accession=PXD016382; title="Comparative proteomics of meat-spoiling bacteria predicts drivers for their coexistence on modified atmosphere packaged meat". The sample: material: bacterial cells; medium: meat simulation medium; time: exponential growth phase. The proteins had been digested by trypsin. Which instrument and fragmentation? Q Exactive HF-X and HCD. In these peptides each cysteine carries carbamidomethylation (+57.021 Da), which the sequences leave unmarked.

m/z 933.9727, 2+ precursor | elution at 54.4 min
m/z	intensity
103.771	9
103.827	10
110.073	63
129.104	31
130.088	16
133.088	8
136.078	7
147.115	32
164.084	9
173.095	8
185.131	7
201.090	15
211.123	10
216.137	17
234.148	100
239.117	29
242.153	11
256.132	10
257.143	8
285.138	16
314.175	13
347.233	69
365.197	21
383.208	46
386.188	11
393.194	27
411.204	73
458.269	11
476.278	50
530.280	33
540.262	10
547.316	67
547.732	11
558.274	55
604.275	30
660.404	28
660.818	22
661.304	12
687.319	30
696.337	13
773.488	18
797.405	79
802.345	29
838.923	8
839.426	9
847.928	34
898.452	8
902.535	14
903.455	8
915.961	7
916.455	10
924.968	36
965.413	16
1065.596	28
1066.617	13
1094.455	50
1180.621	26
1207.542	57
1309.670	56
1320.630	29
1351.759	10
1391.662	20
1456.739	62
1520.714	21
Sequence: ATTHFEDYELLAELSK (99%)
Intensity explained: 93%
Protein's organism: Carnobacterium divergens
Peak assignments: 147.115 (y1), 234.148 (y2), 347.233 (y3), 476.278 (y4), 547.316 (y5), 660.404 (y6), 773.488 (y7), 902.535 (y8), 1065.596 (y9), 1180.621 (y10), 1309.670 (y11), 1456.739 (y12), 797.405 (y13++), 847.928 (y14++), 898.452 (y15++), 173.095 (b2), 411.204 (b4), 558.274 (b5), 687.319 (b6), 802.345 (b7), 965.413 (b8), 1094.455 (b9), 547.732 (b9++), 1207.542 (b10), 604.275 (b10++), 1320.630 (b11), 660.818 (b11++), 1391.662 (b12), 696.337 (b12++), 1520.714 (b13), 129.104 (y1-H2O), 130.088 (y1-NH3), 216.137 (y2-H2O), 458.269 (y4-H2O), 838.923 (y14-H2O++), 256.132 (b3-H2O), 393.194 (b4-H2O), 540.262 (b5-H2O), 383.208 (a4), 530.280 (a5), 924.968 (precursor-H2O++), 185.131 (int. LA), 201.090 (int. AE), 211.123 (int. TH-CO), 239.117 (int. TH), 257.143 (int. HF-CO), 285.138 (int. HF), 314.175 (int. LAE), 386.188 (int. THF), 110.073 (immonium H), 136.078 (immonium Y), 839.426 (y14-H2O++ isotope)